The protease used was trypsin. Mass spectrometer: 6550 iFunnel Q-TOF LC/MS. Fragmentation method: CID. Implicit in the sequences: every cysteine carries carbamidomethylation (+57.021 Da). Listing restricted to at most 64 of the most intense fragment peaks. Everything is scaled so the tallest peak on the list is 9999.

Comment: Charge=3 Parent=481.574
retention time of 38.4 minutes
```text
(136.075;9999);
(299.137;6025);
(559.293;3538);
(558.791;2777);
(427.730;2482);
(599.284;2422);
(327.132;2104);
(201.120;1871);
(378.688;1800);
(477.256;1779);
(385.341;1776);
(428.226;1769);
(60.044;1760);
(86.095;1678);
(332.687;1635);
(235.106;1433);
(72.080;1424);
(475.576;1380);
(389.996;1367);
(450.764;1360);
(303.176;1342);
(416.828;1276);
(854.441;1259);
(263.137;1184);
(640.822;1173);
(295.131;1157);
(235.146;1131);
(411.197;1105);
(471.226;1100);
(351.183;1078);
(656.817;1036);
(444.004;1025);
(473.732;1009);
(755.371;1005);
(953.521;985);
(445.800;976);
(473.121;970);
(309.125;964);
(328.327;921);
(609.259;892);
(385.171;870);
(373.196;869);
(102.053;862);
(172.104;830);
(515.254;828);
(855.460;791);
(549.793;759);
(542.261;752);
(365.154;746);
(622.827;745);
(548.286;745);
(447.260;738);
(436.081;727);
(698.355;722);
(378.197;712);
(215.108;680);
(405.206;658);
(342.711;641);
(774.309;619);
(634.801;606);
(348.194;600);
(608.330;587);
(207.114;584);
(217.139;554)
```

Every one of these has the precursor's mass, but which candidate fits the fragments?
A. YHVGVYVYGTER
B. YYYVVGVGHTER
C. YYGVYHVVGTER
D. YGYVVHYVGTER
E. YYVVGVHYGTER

B
The number of matched b and y ions is 2 for A, 13 for B, 4 for C, 2 for D and 4 for E.

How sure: 99%
Ion assignments:
imm(V) 72.080
imm(E) 102.053
imm(Y) 136.075
internal YV 263.137
a2+ 299.137
b2-H2O+ 309.125
b2+ 327.132
y7++ 378.197
y3+ 405.206
y8++ 427.730
parent-H2O+++ 475.576
y9++ 477.256
y4+ 542.261
y10-H2O++ 549.793
y10++ 558.791
y10++ isotope 559.293
y5+ 599.284
b11++ 634.801
y6+ 698.355
y7+ 755.371
y8+ 854.441
y9+ 953.521